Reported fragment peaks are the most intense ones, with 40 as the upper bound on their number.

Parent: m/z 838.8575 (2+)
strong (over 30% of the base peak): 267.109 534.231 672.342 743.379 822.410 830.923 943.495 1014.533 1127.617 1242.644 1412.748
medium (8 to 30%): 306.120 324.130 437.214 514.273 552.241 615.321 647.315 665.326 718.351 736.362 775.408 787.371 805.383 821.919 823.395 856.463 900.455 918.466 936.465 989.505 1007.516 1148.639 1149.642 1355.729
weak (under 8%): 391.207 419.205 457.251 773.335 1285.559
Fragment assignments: 1285.559 -> y11; 773.335 -> y13^2 +PY
Candidate: MPYSDFTSLSDEER
P(correct): 60%
Measured neutral mass: 1675.700 Da

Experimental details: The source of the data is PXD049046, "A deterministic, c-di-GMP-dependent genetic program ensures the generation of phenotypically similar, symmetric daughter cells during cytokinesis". Material from Myxococcus xanthus was analysed. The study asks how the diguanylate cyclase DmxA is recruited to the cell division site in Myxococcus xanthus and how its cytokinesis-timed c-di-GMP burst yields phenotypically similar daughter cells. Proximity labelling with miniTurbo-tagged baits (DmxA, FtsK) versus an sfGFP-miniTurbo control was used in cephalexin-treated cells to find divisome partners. Sample conditions: material: cells; treatment: biotin 100 µM and cephalexin 35 µg/ml; time: 4 h; medium: 1% CTT liquid medium; extract: streptavidin enrichment of biotinylated proteins, on-bead tryptic digest. Cleavage enzyme: trypsin. Fragment spectra were generated by HCD and measured on Orbitrap Exploris 480.